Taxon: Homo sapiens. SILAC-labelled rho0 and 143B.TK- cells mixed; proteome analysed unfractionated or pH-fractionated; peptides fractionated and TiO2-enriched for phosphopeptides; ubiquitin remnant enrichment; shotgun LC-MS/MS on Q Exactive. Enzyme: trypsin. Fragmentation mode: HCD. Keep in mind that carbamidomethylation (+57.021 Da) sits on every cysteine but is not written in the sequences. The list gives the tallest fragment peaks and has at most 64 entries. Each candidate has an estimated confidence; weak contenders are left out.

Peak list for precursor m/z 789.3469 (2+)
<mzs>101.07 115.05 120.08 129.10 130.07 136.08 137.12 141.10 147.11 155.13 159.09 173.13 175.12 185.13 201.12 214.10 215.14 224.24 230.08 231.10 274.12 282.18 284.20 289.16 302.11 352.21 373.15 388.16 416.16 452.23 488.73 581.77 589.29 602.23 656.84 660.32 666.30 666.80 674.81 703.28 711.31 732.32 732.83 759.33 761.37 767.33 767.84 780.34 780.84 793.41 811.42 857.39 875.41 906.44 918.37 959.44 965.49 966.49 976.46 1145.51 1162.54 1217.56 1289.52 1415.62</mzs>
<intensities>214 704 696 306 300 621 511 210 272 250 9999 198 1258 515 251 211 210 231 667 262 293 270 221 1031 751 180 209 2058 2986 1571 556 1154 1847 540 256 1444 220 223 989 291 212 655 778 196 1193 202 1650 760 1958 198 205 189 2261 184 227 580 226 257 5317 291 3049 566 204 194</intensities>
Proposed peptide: (carb)-ADWWTNTAHYNR (99%)
Bonds covered: 11 of 11 | Species: Homo sapiens | Observed mass: 1576.679 Da | Order not fixed by the main ion series: none
Fragment matches:
- 159.09: imm(W)
- 976.46: y8
- 1162.54: y9
- 416.16: b3
- 875.41: y7
- 388.16: a3
- 780.84: precursor-NH3++
- 589.29: y4
- 452.23: y3
- 660.32: y5
- 175.12: y1
- 761.37: y6
- 581.77: y9++
- 289.16: y2
- 674.81: y10++
- 732.83: y11++ isotope
- 780.34: precursor-H2O++
- 302.11: internal DW
- 115.05: b1
- 230.08: b2
- 732.32: y11++
- 136.08: imm(Y)
- 959.44: y8-NH3
- 488.73: y8++
- 602.23: b4
- 274.12: internal DW-CO
- 703.28: b5
- 1145.51: y9-NH3
- 918.37: b7
- 666.80: y10-NH3++ isotope
- 666.30: y10-NH3++